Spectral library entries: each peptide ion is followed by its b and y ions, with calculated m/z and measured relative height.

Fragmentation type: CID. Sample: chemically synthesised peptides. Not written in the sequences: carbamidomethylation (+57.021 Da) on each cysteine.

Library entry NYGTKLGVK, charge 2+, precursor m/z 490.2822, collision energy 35
pic 147.113 intensité 17 <y(1)>, pic 246.181 intensité 11 <y(2)>, pic 272.694 intensité 1 <y(5)^2+>, pic 278.114 intensité 2 <b(2)>, pic 303.203 intensité 59 <y(3)>
pic 323.218 intensité 6 <y(6)^2+>, pic 335.135 intensité 2 <b(3)>, pic 339.184 intensité 2 <b(6)^2+>, pic 351.729 intensité 8 <y(7)^2+>, pic 416.287 intensité 81 <y(4)>
pic 417.229 intensité 14 <b(8)^2+>, pic 433.261 intensité 100 <y(8)^2+>, pic 436.183 intensité 3 <b(4)>, pic 544.382 intensité 2 <y(5)>, pic 564.278 intensité 23 <b(5)>
pic 645.429 intensité 4 <y(6)>, pic 677.362 intensité 47 <b(6)>, pic 702.451 intensité 7 <y(7)>, pic 734.383 intensité 15 <b(7)>, pic 833.452 intensité 55 <b(8)>
pic 865.514 intensité 9 <y(8)>

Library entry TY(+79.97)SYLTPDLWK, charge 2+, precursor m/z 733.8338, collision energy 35
pic 333.192 intensité 4 <y(2)>, pic 345.085 intensité 21 <b(2)>, pic 432.117 intensité 11 <b(3)>, pic 446.276 intensité 6 <y(3)>, pic 561.303 intensité 3 <y(4)>
pic 561.795 intensité 2 <y(9)^2+>, pic 595.180 intensité 33 <b(4)>, pic 658.356 intensité 80 <y(5)>, pic 683.310 intensité 3 <y(10)^2+>, pic 708.264 intensité 25 <b(5)>
pic 759.404 intensité 100 <y(6)>, pic 809.312 intensité 13 <b(6)>, pic 872.488 intensité 30 <y(7)>, pic 906.365 intensité 1 <b(7)>, pic 1021.391 intensité 2 <b(8)>
pic 1035.551 intensité 14 <y(8)>, pic 1122.583 intensité 39 <y(9)>, pic 1134.475 intensité 3 <b(9)>, pic 1320.555 intensité 4 <b(10)>

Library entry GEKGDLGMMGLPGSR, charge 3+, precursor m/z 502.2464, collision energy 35
pic 175.119 intensité 2 <y(1)>, pic 187.071 intensité 2 <b(2)>, pic 208.616 intensité 15 <y(4)^2+>, pic 265.158 intensité 2 <y(5)^2+>, pic 293.669 intensité 2 <y(6)^2+>
pic 315.166 intensité 2 <b(3)>, pic 319.172 intensité 4 <y(3)>, pic 359.189 intensité 16 <y(7)^2+>, pic 372.188 intensité 2 <b(4)>, pic 394.684 intensité 6 <b(8)^2+>
pic 416.225 intensité 100 <y(4)>, pic 424.710 intensité 3 <y(8)^2+>, pic 453.220 intensité 2 <y(9)^2+>, pic 460.204 intensité 26 <b(9)^2+>, pic 487.215 intensité 6 <b(5)>
pic 488.715 intensité 11 <b(10)^2+>, pic 529.309 intensité 7 <y(5)>, pic 545.257 intensité 72 <b(11)^2+>, pic 586.331 intensité 36 <y(6)>, pic 593.783 intensité 2 <b(12)^2+>
pic 595.786 intensité 4 <y(12)^2+>, pic 600.299 intensité 3 <b(6)>, pic 622.294 intensité 3 <b(13)^2+>, pic 657.320 intensité 3 <b(7)>, pic 659.834 intensité 2 <y(13)^2+>
pic 717.371 intensité 6 <y(7)>, pic 724.355 intensité 2 <y(14)^2+>, pic 788.361 intensité 12 <b(8)>, pic 919.401 intensité 2 <b(9)>, pic 976.423 intensité 3 <b(10)>
pic 1089.507 intensité 5 <b(11)>

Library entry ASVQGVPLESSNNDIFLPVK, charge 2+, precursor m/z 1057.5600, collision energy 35
pic 343.234 intensité 6 <y(3)>, pic 456.318 intensité 3 <y(4)>, pic 542.293 intensité 10 <b(6)>, pic 603.386 intensité 4 <y(5)>, pic 716.471 intensité 1 <y(6)>
pic 752.430 intensité 2 <b(8)>, pic 786.917 intensité 5 <y(14)^2+>, pic 864.962 intensité 1 <y(16)^2+>, pic 881.473 intensité 3 <b(9)>, pic 928.991 intensité 5 <y(17)^2+>
pic 945.540 intensité 1 <y(8)>, pic 968.505 intensité 2 <b(10)>, pic 978.525 intensité 3 <y(18)^2+>, pic 1146.615 intensité 4 <y(10)>, pic 1233.647 intensité 10 <y(11)>
pic 1362.690 intensité 5 <y(12)>, pic 1511.734 intensité 3 <b(15)>, pic 1572.827 intensité 100 <y(14)>, pic 1658.802 intensité 3 <b(16)>, pic 1728.917 intensité 5 <y(16)>
pic 1771.886 intensité 10 <b(17)>

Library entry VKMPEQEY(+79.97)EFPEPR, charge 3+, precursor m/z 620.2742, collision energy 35
pic 228.171 intensité 5 <b(2)>, pic 249.637 intensité 13 <y(4)^2+>, pic 272.172 intensité 15 <y(2)>, pic 323.171 intensité 6 <y(5)^2+>, pic 359.211 intensité 5 <b(3)>
pic 401.214 intensité 3 <y(3)>, pic 421.707 intensité 1 <b(7)^2+>, pic 498.267 intensité 100 <y(4)>, pic 509.208 intensité 1 <y(7)^2+>, pic 543.222 intensité 12 <b(8)^2+>
pic 573.729 intensité 4 <y(8)^2+>, pic 585.307 intensité 4 <b(5)>, pic 607.744 intensité 30 <b(9)^2+>, pic 637.758 intensité 1 <y(9)^2+>, pic 645.336 intensité 18 <y(5)>
pic 681.278 intensité 46 <b(10)^2+>, pic 702.279 intensité 1 <y(10)^2+>, pic 713.365 intensité 3 <b(6)>, pic 729.804 intensité 2 <b(11)^2+>, pic 750.806 intensité 9 <y(11)^2+>
pic 774.378 intensité 7 <y(6)>, pic 794.326 intensité 4 <b(12)^2+>, pic 816.326 intensité 21 <y(12)^2+>, pic 842.408 intensité 4 <b(7)>, pic 880.373 intensité 3 <y(13)^2+>
pic 1017.408 intensité 1 <y(7)>, pic 1085.437 intensité 2 <b(8)>, pic 1214.480 intensité 9 <b(9)>, pic 1361.548 intensité 5 <b(10)>

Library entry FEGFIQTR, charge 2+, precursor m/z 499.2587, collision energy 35
pic 276.167 intensité 6 <y(2)>, pic 277.118 intensité 42 <b(2)>, pic 334.140 intensité 6 <b(3)>, pic 404.225 intensité 17 <y(3)>, pic 425.725 intensité 1 <y(7)^2+>
pic 481.208 intensité 19 <b(4)>, pic 517.309 intensité 27 <y(4)>, pic 594.292 intensité 6 <b(5)>, pic 664.378 intensité 6 <y(5)>, pic 721.399 intensité 100 <y(6)>
pic 722.351 intensité 43 <b(6)>, pic 823.398 intensité 1 <b(7)>, pic 850.442 intensité 4 <y(7)>